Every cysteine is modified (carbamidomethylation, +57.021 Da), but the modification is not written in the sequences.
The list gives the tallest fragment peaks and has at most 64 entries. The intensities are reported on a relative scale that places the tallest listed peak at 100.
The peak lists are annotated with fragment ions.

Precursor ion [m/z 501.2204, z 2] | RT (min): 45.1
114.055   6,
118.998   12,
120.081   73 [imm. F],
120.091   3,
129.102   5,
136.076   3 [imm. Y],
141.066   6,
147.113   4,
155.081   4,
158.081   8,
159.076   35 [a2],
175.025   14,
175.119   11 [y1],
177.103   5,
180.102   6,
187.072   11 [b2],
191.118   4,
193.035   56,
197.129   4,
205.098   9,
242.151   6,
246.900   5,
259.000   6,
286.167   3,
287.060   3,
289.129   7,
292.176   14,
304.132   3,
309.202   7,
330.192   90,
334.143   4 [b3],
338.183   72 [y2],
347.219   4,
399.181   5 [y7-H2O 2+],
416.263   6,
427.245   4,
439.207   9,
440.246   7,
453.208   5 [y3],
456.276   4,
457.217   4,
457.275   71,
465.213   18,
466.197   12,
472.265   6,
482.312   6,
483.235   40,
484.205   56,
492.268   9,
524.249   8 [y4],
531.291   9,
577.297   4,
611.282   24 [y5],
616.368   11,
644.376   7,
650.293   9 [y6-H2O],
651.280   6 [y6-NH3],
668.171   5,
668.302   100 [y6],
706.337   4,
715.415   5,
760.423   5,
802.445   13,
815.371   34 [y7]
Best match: DAFGSADYR (confident, 99%)
Mods: none
Theoretical neutral mass: 1000.4250 Da
Explained intensity: 40%
Bond coverage: 7 of 8
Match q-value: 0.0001
Protein match: Molybdopterin molybdenumtransferase 2 (moaE2, P9WJQ5)
Protein positions: 261-269
Residues the ladder does not order: D1-A2
Likely co-fragmented peptide: QASALDIQR (2+, m/z 501.27): y3 416.263, y4 531.291, y5 644.376, y6 715.415, y7 802.445

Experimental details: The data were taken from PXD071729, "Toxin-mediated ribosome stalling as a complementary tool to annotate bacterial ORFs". The origin of the sample is Mycobacterium tuberculosis H37Rv. For digestion, trypsin was used. The instrument was Orbitrap Eclipse.